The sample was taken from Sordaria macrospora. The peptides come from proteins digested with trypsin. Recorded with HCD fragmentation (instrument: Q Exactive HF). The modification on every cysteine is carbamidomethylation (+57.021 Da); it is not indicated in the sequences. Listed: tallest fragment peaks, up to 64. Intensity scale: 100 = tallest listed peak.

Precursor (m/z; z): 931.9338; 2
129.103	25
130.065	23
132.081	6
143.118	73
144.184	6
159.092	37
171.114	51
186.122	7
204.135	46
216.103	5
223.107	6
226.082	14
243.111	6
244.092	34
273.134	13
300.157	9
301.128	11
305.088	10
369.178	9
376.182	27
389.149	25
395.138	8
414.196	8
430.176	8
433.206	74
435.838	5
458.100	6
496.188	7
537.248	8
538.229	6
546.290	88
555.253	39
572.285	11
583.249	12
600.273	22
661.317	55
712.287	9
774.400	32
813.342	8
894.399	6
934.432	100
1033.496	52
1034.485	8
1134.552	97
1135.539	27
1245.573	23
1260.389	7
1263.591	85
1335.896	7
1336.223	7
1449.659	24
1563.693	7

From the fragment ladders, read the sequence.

The precursor ion (m/z 931.9338, charge 2+) has a neutral mass of 1861.853 Da.

Beginning at water plus a proton (19.018), read the y ions from the C-terminus:
y2 204.135: +185.117 = perhaps G + K (order unknown)
y4 376.182: +172.047 = perhaps D + G (order unknown)
y5 433.206: +57.024 = G
y6 546.290: +113.084 = L/I
y7 661.317: +115.027 = D
y8 774.400: +113.083 = L/I
y9 934.432: +160.032 = C(+57.02)
y10 1033.496: +99.064 = V
y11 1134.552: +101.056 = T
y12 1263.591: +129.039 = E
y13 1449.659: +186.068 = W
y14 1563.693: +114.034 = N
From the final y ion to the full peptide (MH+): 299.17 = perhaps L/I + W (order unknown)

b ladder, read from the N-terminal end, beginning with a proton (1.007):
b2 171.114: +170.107 = perhaps A + V, or G + L/I (order unknown)
b3 300.157: +129.043 = E
b4 414.196: +114.039 = N
b5 600.273: +186.077 = W

These singly charged ions give only part of the sequence: [gap 170.107]ENWETVCLDLG[gap 172.047][gap 185.117]. I and L are not distinguished.

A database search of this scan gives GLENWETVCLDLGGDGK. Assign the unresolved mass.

The gap of 170.107 is GL, calculated 170.106.
The gap of 172.047 is GD, calculated 172.048.
The gap of 185.117 is GK, calculated 185.116.
Total: 1861.852 Da calculated, 1861.853 Da from the precursor.

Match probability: 0.99
Fragment ions: 129.103 (y(1)-H2O) | 143.118 (a(2)) | 159.092 (imm. W) | 171.114 (b(2)) | 186.122 (y(2)-H2O) | 204.135 (y(2)) | 226.082 (int(EN-H2O)) | 244.092 (int(EN)) | 273.134 (int(NW-CO)) | 300.157 (b(3)) | 301.128 (int(NW)) | 376.182 (y(4)) | 389.149 (int(CLD)) | 414.196 (b(4)) | 430.176 (int(ENW)) | 433.206 (y(5)) | 546.290 (y(6)) | 572.285 (a(5)) | 583.249 (b(5)-NH3) | 600.273 (b(5)) | 661.317 (y(7)) | 712.287 (b(6)-NH3) | 774.400 (y(8)) | 813.342 (b(7)-NH3) | 934.432 (y(9)) | 1033.496 (y(10)) | 1134.552 (y(11)) | 1245.573 (y(12)-H2O) | 1263.591 (y(12)) | 1449.659 (y(13)) | 1563.693 (y(14))